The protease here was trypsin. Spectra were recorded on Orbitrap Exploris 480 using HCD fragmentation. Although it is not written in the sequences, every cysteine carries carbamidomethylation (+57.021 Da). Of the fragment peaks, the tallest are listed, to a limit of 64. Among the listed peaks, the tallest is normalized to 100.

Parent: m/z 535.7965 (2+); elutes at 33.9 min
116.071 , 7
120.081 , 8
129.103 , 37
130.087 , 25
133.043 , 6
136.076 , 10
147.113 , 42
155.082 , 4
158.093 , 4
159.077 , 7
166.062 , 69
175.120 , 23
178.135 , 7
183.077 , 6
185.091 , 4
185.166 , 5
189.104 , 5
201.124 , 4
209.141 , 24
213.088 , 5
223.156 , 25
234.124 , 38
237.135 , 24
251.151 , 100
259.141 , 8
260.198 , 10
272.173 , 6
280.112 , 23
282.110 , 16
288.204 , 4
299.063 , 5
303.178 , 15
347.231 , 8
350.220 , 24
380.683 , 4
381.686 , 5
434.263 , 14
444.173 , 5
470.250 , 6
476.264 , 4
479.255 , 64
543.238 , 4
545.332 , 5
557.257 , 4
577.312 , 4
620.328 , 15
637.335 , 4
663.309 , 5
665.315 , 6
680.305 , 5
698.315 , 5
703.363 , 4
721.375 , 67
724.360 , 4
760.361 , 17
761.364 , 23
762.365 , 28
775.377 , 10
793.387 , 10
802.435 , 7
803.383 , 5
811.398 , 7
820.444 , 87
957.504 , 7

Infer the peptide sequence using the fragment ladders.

For precursor m/z 535.7965 and charge 2+: neutral mass 1069.578 Da.

y-ion ladder, read starting at the C-terminus, from H2O plus a proton (19.018):
y1 147.113: +128.095 = K
y2 260.198: +113.085 = L/I
y3 347.231: +87.033 = S
y4 434.263: +87.032 = S
y 620.328: +186.065 = a gap that may be W, or A + D, or E + G (this step gives no order)
y 721.375: +101.047 = T
y 820.444: +99.069 = V
y 957.504: +137.060 = H
Delta mass, final y ion to intact peptide (MH+): 113.08 = L/I

b series from the N-terminal end, starting value H+ (1.007):
b2 251.151: +250.144 = a gap that may be H + L/I (this step gives no order)
b3 350.220: +99.069 = V
b 637.335: +287.115 = a gap that may be T + W (this step gives no order)
b 724.360: +87.025 = S
b 811.398: +87.038 = S
The gap from the last b ion to the whole peptide (MH+, less water) is 241.18, which corresponds to a gap that may be K + L/I (this step gives no order)

Combined: LHVT{186.065}SSLK. These steps give only the mass of each gap. L stands for leucine or isoleucine, which have the same mass.

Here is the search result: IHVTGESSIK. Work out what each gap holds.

GE weighs 186.064, for the gap of 186.065.
Peptide mass: 1069.577 Da (calculated).

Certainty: firm
Fragment matches: 129.103: y1-H2O, 130.087: y1-NH3, 147.113: y1, 159.077: internal-TG, 201.124: internal-VT, 209.141: internal-HV-CO, 223.156: a2, 237.135: internal-HV, 251.151: b2, 260.198: y2, 347.231: y3, 350.220: b3, 434.263: y4, 470.250: y9-H2O(2+), 479.255: y9(2+), 620.328: y6, 637.335: b6, 703.363: y7-H2O, 721.375: y7, 724.360: b7, 793.387: b8-H2O, 802.435: y8-H2O, 811.398: b8, 820.444: y8, 957.504: y9